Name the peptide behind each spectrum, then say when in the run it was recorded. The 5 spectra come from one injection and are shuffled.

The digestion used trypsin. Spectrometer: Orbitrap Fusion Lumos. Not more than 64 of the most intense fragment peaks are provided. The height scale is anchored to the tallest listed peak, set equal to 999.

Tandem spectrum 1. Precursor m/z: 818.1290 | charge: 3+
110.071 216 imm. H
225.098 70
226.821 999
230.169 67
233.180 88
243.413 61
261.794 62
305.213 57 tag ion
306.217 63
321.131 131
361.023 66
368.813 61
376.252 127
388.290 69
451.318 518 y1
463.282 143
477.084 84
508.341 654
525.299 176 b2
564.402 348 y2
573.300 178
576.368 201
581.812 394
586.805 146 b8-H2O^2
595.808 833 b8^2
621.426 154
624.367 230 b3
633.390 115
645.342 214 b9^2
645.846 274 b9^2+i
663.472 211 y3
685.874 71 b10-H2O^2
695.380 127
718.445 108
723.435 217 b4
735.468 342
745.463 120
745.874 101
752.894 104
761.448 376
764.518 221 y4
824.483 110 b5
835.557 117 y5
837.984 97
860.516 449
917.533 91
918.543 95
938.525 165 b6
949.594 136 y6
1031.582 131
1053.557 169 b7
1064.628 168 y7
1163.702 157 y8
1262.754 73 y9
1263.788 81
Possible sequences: {"[TMTpro]-GYVVTNN[Deamidated]HVVDNATVIK[TMTpro]": "very likely", "[TMTpro]-GYVVTN[Deamidated]NHVVDNATVIK[TMTpro]": "long shot"}
The peaks do not settle the modification site.
tR = 61.3 min

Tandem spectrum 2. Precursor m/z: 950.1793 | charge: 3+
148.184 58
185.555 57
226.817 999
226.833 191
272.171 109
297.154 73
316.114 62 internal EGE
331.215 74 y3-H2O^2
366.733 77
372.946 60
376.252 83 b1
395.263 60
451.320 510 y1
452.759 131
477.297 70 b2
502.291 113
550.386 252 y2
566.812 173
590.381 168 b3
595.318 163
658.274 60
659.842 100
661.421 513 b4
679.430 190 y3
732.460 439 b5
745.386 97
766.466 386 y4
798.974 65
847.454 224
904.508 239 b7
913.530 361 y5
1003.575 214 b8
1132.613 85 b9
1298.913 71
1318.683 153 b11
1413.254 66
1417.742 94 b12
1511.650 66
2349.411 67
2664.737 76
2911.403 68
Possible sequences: {"[TMTpro]-ATLAAN[Deamidated]GVEGEVFASNVFSEVK[TMTpro]": "very likely"}
tR = 87.0 min

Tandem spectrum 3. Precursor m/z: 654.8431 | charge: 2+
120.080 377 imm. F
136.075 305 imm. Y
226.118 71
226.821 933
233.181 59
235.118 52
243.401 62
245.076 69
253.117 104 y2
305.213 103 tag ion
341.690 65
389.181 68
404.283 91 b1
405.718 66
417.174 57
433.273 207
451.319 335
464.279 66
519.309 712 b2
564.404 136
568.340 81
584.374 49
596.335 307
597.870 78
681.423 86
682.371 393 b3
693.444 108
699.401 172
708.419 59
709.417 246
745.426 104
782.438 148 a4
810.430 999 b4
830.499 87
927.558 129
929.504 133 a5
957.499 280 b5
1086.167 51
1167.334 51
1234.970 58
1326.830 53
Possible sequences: {"[TMTpro]-VDYQFVAY": "near certain"}
tR = 78.6 min

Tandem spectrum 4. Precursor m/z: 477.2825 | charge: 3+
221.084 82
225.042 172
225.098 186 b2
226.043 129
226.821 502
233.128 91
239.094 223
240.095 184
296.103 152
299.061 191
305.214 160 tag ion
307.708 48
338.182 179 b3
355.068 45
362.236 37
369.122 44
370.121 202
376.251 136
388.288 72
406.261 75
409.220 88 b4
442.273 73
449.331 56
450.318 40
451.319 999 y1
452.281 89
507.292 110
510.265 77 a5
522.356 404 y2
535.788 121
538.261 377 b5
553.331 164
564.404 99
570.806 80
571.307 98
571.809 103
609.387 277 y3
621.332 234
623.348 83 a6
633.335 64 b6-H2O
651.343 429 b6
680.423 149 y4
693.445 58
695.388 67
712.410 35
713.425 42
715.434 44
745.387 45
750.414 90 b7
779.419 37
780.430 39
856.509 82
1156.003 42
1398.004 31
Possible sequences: {"SHLAELVASAK[TMTpro]": "near certain"}
tR = 54.2 min

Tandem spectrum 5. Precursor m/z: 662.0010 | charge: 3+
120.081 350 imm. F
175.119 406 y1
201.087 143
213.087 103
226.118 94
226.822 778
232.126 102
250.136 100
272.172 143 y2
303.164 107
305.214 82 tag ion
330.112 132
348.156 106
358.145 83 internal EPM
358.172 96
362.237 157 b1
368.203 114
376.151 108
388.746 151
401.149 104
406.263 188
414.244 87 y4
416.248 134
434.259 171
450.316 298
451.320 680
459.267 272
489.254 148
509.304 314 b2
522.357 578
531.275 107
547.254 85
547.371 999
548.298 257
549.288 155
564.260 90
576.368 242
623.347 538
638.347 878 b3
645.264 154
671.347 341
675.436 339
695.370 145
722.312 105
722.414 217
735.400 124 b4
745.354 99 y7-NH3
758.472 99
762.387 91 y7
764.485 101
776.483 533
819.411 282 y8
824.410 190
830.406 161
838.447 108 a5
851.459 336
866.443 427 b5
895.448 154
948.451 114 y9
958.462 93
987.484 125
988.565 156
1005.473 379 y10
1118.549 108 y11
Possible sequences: {"[TMTpro]-GFEPMLGEGGYQAAPR": "near certain"}
tR = 68.6 min